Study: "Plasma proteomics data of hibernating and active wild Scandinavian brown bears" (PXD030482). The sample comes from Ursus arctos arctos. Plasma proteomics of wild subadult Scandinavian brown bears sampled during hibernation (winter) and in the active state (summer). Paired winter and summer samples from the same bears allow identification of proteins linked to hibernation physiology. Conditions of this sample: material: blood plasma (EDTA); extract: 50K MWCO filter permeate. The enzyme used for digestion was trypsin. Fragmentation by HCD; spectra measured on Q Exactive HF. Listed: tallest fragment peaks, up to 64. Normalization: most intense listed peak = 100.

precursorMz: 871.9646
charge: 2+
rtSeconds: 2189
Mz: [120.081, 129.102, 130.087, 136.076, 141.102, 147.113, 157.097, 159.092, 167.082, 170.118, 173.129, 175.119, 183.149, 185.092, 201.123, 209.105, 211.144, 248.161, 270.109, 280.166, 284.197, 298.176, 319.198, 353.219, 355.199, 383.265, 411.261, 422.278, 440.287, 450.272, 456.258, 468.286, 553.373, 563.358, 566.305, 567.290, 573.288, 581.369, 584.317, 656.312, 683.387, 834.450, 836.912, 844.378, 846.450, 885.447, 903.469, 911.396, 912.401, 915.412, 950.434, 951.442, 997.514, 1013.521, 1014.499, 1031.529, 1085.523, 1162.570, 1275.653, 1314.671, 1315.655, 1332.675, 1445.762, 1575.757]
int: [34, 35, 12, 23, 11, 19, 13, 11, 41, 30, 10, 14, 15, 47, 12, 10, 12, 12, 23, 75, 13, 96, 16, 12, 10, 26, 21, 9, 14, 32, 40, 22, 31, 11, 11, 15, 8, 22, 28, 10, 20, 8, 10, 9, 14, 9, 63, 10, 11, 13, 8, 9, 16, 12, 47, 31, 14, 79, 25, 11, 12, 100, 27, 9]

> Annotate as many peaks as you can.
147.113 (y1 +K), 248.161 (y2 +T), 319.198 (y3 +A), 456.258 (y4 +H), 584.317 (y5 +Q), 683.387 (y6 +V), 846.450 (y7 +Y), 903.469 (y8 +G), 1031.529 (y9 +Q), 1162.570 (y10 +M), 1275.653 (y11 +L), 1332.675 (y12 +G), 1445.762 (y13 +L), 185.092 (b2 +PS), 298.176 (b3 +L), 411.261 (b4 +L), 468.286 (b5 +G), 581.369 (b6 +L), 129.102 (y1-H2O), 130.087 (y1-NH3), 566.305 (y5-H2O), 567.290 (y5-NH3), 1013.521 (y9-H2O), 1014.499 (y9-NH3), 1314.671 (y12-H2O), 1315.655 (y12-NH3), 167.082 (b2-H2O), 280.166 (b3-H2O), 450.272 (b5-H2O), 563.358 (b6-H2O), 157.097 (a2), 383.265 (a4), 440.287 (a5), 553.373 (a6), 173.129 (int(SL-CO)), 201.123 (int(SL)), 209.105 (int(HA)), 284.197 (int(LLG)), 136.076 (imm(Y))

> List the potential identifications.
* PSLLGLMQGYVQHATK (confidence 0.99)

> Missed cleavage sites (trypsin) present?
None present.

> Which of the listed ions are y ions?
y1, y2, y3, y4, y5, y6, y7, y8, y9, y10, y11, y12 and y13.